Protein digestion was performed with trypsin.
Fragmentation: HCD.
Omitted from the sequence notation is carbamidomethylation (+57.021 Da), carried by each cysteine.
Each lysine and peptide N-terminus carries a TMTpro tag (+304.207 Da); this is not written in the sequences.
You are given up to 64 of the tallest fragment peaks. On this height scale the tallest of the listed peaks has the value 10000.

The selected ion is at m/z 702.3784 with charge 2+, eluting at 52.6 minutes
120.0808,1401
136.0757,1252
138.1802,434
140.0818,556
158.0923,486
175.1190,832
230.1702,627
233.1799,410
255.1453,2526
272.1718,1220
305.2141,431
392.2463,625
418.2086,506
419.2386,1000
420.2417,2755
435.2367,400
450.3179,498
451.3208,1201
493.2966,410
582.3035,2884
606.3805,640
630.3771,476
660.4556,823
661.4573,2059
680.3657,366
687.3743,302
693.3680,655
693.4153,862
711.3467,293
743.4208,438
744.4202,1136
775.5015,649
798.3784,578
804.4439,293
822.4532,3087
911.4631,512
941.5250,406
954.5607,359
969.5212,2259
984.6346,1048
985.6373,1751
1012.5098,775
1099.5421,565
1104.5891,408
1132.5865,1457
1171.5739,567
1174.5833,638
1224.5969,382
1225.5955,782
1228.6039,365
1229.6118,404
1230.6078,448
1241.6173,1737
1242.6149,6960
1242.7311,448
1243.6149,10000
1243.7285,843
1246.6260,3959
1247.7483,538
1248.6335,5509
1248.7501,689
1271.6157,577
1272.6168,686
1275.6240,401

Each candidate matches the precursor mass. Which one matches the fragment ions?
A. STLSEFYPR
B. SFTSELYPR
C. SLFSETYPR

A, sequence STLSEFYPR. b and y ions matched: 15 for A, 7 for B and 7 for C.

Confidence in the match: 99%
Ion assignments: 175.1190 [y1], 272.1718 [y2], 435.2367 [y3], 582.3035 [y4], 711.3467 [y5], 798.3784 [y6], 911.4631 [y7], 1012.5098 [y8], 392.2463 [b1], 493.2966 [b2], 606.3805 [b3], 693.4153 [b4], 822.4532 [b5], 969.5212 [b6], 1132.5865 [b7], 158.0923 [y1-NH3], 255.1453 [y2-NH3], 418.2086 [y3-NH3], 804.4439 [b5-H2O], 941.5250 [a6], 1104.5891 [a7], 693.3680 [precursor-H2O++], 120.0808 [imm(F)], 136.0757 [imm(Y)], 305.2141 [cleaved tag]